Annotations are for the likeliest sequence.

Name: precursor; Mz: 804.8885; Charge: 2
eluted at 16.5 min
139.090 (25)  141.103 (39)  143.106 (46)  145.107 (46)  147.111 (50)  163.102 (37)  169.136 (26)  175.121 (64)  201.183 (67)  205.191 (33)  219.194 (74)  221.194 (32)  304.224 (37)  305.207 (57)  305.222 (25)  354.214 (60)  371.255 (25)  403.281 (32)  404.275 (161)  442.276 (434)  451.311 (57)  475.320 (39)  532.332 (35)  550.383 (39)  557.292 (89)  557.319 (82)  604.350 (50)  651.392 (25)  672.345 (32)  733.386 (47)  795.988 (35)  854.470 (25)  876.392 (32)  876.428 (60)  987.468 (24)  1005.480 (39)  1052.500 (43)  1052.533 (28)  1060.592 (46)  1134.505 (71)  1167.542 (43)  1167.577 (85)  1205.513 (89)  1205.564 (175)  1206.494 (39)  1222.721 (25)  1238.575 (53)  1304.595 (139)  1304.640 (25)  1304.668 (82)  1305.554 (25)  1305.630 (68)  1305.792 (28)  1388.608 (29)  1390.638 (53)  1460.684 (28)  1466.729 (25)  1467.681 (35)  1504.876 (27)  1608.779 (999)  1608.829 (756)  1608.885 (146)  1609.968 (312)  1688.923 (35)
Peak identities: 175.121 (y1 +R), 442.276 (y4 +APV), 876.428 (y8), 1005.480 (y9 +E), 1134.505 (y10 +E), 1205.564 (y11 +A), 404.275 (b1 +[+304.2054]-V), 475.320 (b2 +A), 604.350 (b3 +E), 1052.533 (b7), 1167.542 (b8 +D), 1238.575 (b9 +A), 354.214 (y3-NH3), 987.468 (y9-H2O), 1608.829 (parent)
Best hit: [+304.2054]-VAEEGFDDAPVR
Probability: 99%
Mods: an iTRAQ 8-plex tag on the N-terminus
Elemental formula: C63[13C]7H109N18[15N]O24
Explained intensity: 37%
Backbone bonds with an ion: 8 of 11
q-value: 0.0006
Source protein: Transmembrane protein (Ahy_A03g010258, A0A445DLS6)
Protein's organism: Arachis hypogaea
Measured neutral mass: 1607.762 Da
Residues whose order the peaks leave open: G5-D7, P10-V11

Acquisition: This sample is of Arachis hypogaea origin. Sample conditions: run type: fraction series; material: shell; extract: high-pH reversed-phase peptide fraction; itraq channels: mixed treatment conditions. Cleaved with trypsin. Which instrument? TripleTOF 5600.